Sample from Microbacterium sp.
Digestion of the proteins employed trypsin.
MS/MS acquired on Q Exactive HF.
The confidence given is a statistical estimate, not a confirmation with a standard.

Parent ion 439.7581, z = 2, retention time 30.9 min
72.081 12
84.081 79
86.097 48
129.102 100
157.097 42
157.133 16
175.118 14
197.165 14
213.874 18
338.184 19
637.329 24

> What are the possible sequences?
* KLGIEYR, 0.99

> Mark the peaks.
y1: 175.118
y2: 338.184
y5: 637.329
imm K-NH3: 84.081
imm L/I: 86.097

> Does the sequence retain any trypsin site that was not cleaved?
1: after K1.

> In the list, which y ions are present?
y1, y2 and y5.

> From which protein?
Amidophosphoribosyltransferase (purF, A0A2T7WNH4, Microbacterium testaceum), residues 323 to 329; number of other genes with the same peptide: 1.